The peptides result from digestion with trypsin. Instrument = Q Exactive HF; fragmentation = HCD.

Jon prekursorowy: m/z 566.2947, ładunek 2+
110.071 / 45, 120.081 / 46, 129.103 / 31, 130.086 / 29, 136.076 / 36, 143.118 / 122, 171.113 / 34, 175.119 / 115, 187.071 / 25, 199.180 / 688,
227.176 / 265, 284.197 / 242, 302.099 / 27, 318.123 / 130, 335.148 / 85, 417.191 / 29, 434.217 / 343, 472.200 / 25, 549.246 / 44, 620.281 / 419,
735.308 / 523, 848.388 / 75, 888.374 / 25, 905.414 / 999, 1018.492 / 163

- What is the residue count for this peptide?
  10 residues long.

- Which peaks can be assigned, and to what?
  175.119 → y1 +R
335.148 → y2 +C[+57.0215]
434.217 → y3 +V
549.246 → y4 +D
620.281 → y5 +A
735.308 → y6 +D
848.388 → y7 +I
905.414 → y8 +G
1018.492 → y9 +L
227.176 → b2 +IL
284.197 → b3 +G
318.123 → y2-NH3
417.191 → y3-NH3
199.180 → a2
143.118 → internal-LG-CO
171.113 → internal-LG
187.071 → internal-DA
302.099 → internal-DAD

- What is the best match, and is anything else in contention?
  ILGIDADVC[+57.0215]R
ID confidence: 0.99
Could also be: -